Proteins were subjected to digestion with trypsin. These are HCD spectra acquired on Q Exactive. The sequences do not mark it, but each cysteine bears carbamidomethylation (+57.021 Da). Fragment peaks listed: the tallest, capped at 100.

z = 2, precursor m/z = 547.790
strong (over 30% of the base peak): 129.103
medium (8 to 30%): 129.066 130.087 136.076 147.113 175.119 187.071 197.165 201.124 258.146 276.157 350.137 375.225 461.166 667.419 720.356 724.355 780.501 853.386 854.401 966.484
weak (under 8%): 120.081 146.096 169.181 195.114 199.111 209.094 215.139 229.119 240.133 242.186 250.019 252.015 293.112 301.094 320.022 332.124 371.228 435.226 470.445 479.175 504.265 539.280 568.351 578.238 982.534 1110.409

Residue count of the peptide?
Length: 9 residues.

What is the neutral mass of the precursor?
It is 1093.565 Da, since (m/z − 1.00728) × 2 gives that value.

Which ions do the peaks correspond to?
y_1 +K 147.113 | y_2 +E 276.157 | y_3 +V 375.225 | y_4 +E 504.265 | y_6 +GY 724.355 | y_7 +E 853.386 | y_8 +L 966.484 | b_2 +KL 242.186 | b_3 +E 371.228 | b_6 +GYE 720.356 | y_1-H2O 129.103 | y_1-NH3 130.087 | y_2-H2O 258.146 | precursor-NH3++ 539.280 | internal-EGY-H2O 332.124 | internal-EGY 350.137 | internal-EGYE 479.175 | immonium Y 136.076

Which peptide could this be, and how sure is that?
KLEGYEVEK
Estimated confidence: 99%